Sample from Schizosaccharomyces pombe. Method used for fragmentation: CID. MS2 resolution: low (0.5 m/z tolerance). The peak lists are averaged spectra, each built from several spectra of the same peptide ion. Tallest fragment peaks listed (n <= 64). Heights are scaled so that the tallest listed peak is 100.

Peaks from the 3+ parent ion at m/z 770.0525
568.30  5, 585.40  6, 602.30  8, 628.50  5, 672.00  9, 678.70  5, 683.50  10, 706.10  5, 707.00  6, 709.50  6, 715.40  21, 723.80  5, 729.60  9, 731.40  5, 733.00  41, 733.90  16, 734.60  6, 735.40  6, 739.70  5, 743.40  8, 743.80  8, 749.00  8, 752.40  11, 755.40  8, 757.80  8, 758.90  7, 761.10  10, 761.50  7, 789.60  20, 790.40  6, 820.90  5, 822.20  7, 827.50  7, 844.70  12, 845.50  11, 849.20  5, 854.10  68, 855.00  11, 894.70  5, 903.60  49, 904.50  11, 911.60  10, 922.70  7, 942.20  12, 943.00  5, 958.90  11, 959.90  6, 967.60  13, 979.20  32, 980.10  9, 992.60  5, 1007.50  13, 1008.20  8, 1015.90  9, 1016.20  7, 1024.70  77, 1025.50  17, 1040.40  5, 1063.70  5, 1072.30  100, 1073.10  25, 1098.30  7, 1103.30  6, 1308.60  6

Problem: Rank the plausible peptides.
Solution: LFNQVEIRPEM(+15.99)IGHYLGEF, very high

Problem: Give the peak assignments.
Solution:
  585.40 b5-NH3
  602.30 b5
  683.50 y17(3+)
  715.40 b18(3+)
  731.40 b6
  733.00 y12(2+)
  743.80 b12(2+)
  789.60 y13(2+)
  827.50 b7-NH3
  854.10 y14(2+)
  903.60 y15(2+)
  922.70 b15(2+)
  967.60 y16(2+)
  979.20 b16(2+)
  1007.50 b17(2+)
  1024.70 y17(2+)
  1072.30 b18(2+)
  1098.30 y18(2+)
  1308.60 y11

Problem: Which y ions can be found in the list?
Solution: y11, y12, y13, y14, y15, y16, y17 and y18.